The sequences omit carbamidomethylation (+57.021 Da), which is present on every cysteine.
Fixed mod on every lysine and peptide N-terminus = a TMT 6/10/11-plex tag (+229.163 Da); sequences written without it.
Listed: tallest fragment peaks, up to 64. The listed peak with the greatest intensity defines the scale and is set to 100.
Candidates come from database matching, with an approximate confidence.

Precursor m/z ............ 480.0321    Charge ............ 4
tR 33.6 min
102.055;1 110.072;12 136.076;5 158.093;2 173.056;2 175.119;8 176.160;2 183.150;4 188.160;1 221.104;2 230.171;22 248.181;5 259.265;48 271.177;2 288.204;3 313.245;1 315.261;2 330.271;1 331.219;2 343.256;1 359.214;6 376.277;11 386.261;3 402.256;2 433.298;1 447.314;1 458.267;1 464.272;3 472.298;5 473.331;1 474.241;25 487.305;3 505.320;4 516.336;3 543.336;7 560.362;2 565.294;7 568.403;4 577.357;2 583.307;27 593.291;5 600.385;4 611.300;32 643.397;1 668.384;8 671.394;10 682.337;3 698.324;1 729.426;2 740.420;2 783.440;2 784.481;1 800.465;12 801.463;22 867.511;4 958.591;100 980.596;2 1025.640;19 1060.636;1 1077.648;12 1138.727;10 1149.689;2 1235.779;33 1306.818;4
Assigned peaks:
376.277  y1
505.320  y2
668.384  y3
1025.640  y4
1138.727  y5
1235.779  y6
1306.818  y7
359.214  b1
474.241  b2
611.300  b3
682.337  b4
487.305  y2-H2O
593.291  b3-H2O
331.219  a1
583.307  a3
568.403  int(PIK)
102.055  imm. E
110.072  imm. H
136.076  imm. Y
230.171  tag ion
Top candidate: EDHAPIKYEK
ID confidence: near certain, 99%
Modified residues: only the fixed ones | Elemental formula: C79[13C]12H144N17[15N]3O24 | Protein: Non-homologous end joining protein Ku (ku, O34859) | Taxon: Bacillus subtilis | Residues the ladder does not order: none

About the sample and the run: Species: Bacillus subtilis PY79. Sample conditions: strain: PY79; material: mature spores; extract: high pH reversed-phase peptide fraction; fraction: 3. For digestion, trypsin was used. Instrument for these spectra: Orbitrap Fusion.